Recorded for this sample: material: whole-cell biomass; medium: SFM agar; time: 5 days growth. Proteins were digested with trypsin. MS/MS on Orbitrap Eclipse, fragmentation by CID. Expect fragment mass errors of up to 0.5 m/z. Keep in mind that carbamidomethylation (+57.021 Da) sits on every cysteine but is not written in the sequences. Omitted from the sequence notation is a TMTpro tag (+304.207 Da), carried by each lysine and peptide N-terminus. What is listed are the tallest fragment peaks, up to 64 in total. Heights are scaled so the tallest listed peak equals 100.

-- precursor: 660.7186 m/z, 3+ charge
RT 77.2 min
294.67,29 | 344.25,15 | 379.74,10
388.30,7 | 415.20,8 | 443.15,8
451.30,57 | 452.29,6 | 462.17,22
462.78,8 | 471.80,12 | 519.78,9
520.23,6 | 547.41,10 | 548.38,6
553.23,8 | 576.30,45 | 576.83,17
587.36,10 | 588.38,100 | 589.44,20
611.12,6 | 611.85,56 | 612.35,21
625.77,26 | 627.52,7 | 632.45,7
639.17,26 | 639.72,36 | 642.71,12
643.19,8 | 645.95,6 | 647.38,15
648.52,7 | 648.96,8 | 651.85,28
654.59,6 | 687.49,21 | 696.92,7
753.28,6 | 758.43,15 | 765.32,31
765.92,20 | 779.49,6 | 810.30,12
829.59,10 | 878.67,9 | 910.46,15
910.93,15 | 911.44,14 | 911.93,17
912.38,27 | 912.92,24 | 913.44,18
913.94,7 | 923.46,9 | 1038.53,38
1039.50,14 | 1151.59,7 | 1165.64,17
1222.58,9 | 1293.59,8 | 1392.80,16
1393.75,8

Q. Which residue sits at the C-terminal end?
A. Lysine, written K.

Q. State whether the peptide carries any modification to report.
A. No modifications to list.

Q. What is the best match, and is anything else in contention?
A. ATFEGIDIAAVHK
Conf.: 99%

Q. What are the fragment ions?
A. 588.38 y2; 451.30 y1; 611.85 b9(2+); 576.30 b8(2+); 1038.53 b7; 765.32 b12(2+); 294.67 y2(2+); 462.17 b6(2+); 687.49 y3; 589.44 y2 13C; 1392.80 b11; 647.38 b10(2+); 344.25 y3(2+); 758.43 y4; 1039.50 b7 13C; 471.80 y6(2+); 810.30 b5; 829.59 y5; 379.74 y4(2+); 1222.58 b9; 519.78 b7(2+); 923.46 b6; 1393.75 b11 13C; 1293.59 b10; 415.20 y5(2+); 1151.59 b8; 696.92 b11(2+); 452.29 y1 13C; 753.28 b4

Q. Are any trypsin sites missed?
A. Zero missed sites.